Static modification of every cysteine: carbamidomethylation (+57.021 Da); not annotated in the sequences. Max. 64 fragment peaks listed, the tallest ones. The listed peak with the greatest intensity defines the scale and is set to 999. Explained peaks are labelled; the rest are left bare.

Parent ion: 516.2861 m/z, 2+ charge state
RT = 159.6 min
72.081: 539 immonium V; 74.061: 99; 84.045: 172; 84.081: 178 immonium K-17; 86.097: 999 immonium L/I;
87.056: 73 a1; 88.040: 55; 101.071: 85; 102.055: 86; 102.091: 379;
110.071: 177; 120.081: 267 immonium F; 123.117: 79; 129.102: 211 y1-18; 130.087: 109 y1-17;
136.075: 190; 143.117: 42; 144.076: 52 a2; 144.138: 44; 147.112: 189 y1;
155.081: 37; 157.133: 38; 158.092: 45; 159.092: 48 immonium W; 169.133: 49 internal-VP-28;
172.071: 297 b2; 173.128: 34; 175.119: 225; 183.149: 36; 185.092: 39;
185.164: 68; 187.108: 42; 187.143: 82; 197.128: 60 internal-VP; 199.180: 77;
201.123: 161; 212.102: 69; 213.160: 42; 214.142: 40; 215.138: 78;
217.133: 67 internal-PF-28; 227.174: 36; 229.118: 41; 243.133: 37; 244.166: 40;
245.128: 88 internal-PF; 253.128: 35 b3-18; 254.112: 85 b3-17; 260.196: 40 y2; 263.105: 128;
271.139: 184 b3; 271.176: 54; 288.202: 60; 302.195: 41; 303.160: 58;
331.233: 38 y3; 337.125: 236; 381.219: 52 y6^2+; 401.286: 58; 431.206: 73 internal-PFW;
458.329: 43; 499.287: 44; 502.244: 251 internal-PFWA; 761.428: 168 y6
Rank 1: NGVPFWAIK
Confidence in the match: firm, 98%
Mods: none; Chemical formula: C51H74N12O11; Explained intensity: 55%; Cleavages seen: 5 of 8; Organism: Danio rerio; Precursor neutral mass: 1030.558 Da; Residues whose order the peaks leave open: N1-G2, P4-W6

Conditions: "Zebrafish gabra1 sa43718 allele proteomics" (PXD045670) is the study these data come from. The sample analysed here came from Danio rerio. Proteomics of whole brain homogenates from zebrafish larvae carrying the gabra1 sa43718 nonsense allele compared with wildtype siblings. Pools of nine brains per genotype with two biological replicates were analysed to find proteins with abnormal expression after loss of gabra1 function. Experimental condition: material: whole brain homogenate. Enzyme: trypsin. For these measurements the instrument was Q Exactive.